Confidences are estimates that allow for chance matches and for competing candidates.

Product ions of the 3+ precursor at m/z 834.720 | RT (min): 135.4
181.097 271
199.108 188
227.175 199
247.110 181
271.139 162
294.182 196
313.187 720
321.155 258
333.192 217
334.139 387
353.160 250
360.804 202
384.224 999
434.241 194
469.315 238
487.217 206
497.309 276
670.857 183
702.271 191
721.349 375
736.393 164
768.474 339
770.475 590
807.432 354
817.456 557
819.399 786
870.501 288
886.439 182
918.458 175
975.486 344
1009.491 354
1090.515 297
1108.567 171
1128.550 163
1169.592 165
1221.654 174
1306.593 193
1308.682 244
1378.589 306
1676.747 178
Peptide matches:
  YTSYPTIPSWSEDGVTQEQWK - 0.90
Modifications: none
Elemental formula: C114H160N26O38
Theoretical neutral mass: 2501.1387 Da
Explained intensity: 26%
Backbone bonds with an ion: 7 of 20
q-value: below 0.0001
Protein: Coproporphyrinogen-III oxidase (hemN, Q8KFF5)
Residues: 20-40
Protein's organism: Chlorobaculum tepidum
Neutral mass: 2501.138 Da
Fragment annotation:
181.097 271 n/a
199.108 188 n/a
227.175 199 n/a
247.110 181 b2-H2O
271.139 162 n/a
294.182 196 n/a
313.187 720 n/a
321.155 258 n/a
333.192 217 y2
334.139 387 b3-H2O
353.160 250 n/a
360.804 202 n/a
384.224 999 n/a
434.241 194 n/a
469.315 238 n/a
487.217 206 int TQEQ
497.309 276 n/a
670.857 183 n/a
702.271 191 int PSWSED
721.349 375 n/a
736.393 164 n/a
768.474 339 n/a
770.475 590 n/a
807.432 354 n/a
817.456 557 n/a
819.399 786 y6
870.501 288 n/a
886.439 182 n/a
918.458 175 y7
975.486 344 y8
1009.491 354 n/a
1090.515 297 y9
1108.567 171 n/a
1128.550 163 n/a
1169.592 165 n/a
1221.654 174 n/a
1306.593 193 y11
1308.682 244 n/a
1378.589 306 n/a
1676.747 178 y14

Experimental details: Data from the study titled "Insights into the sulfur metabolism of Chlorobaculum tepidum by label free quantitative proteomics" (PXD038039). The sample analysed here came from Chlorobaculum tepidum TLS. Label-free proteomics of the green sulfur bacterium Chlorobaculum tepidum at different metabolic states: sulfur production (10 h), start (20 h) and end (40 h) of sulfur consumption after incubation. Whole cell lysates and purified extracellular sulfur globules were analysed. Conditions of this sample: material: whole cell lysate; time: 40 hours post incubation. The enzyme used for digestion was trypsin. Fragmentation = HCD.